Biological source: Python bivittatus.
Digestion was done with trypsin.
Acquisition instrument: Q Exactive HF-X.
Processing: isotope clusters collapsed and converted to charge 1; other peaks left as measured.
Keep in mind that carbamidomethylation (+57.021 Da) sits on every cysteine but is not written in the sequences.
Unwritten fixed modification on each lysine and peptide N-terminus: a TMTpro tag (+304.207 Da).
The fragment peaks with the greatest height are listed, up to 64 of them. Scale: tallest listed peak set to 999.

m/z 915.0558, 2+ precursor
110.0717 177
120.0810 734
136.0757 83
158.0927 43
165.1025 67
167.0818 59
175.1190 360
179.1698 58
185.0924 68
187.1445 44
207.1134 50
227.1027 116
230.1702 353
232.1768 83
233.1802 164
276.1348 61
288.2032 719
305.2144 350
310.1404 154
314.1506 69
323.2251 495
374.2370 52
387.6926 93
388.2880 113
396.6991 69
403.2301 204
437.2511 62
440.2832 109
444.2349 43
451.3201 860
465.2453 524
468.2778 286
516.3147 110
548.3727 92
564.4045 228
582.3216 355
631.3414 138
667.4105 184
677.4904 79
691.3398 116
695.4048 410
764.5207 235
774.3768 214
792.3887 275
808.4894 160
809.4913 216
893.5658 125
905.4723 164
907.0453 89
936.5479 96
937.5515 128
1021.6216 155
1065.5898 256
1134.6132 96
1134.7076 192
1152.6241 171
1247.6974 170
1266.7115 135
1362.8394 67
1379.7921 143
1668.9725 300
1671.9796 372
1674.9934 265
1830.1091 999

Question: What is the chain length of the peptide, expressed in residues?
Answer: Number of residues: 10.

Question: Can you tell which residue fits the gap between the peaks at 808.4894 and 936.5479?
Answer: The difference is 128.0585, which corresponds to glutamine (Q), residue mass 128.0586.

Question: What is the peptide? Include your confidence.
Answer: YNILQESLIK
Assignment confidence: almost certain

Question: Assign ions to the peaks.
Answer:
136.0757 Y immonium
305.2144 tag ion
440.2832 a1
451.3201 y1
468.2778 b1
564.4045 y2
582.3216 b2
667.4105 a3
677.4904 y3
695.4048 b3
764.5207 y4
808.4894 b4
893.5658 y5
936.5479 b5
1021.6216 y6
1065.5898 b6
1134.6132 b7-H2O
1134.7076 y7
1152.6241 b7
1247.6974 b8-H2O

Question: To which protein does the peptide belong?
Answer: Myotubularin-related protein 9 (MTMR9, A0A9F2R5T2), residues 272 to 281.